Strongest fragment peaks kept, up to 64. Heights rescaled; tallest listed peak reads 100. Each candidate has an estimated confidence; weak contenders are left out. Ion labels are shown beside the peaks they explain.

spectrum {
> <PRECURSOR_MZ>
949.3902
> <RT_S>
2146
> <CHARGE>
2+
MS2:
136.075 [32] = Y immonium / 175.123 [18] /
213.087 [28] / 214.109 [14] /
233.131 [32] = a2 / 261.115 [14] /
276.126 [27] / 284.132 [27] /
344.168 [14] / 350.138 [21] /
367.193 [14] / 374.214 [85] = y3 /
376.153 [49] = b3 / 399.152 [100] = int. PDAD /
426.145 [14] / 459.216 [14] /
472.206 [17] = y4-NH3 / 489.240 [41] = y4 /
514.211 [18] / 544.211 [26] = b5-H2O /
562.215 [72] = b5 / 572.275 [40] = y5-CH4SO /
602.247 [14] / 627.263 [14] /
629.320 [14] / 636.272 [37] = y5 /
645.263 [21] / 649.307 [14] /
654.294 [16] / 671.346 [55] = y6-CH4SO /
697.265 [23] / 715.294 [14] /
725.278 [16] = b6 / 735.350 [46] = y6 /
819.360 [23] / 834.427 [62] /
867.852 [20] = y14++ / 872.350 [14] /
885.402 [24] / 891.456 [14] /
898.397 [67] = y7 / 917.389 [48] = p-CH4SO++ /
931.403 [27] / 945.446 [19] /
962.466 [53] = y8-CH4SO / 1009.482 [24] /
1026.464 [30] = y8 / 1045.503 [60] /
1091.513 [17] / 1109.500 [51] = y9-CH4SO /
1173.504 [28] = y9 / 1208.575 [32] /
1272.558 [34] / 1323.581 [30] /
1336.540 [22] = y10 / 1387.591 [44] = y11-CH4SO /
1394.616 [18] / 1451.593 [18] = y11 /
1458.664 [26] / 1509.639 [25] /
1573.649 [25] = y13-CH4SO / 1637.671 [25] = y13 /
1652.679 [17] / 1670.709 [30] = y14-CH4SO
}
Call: YPDADYM[+15.9949]QYVM[+15.9949]DQAR (confidence 99%)
Matched intensity: 58%
Neutral mass: 1896.766 Da
Residues whose order the peaks leave open: Q13-R15

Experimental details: Digestion was done with trypsin. Analysis was carried out on TripleTOF 5600.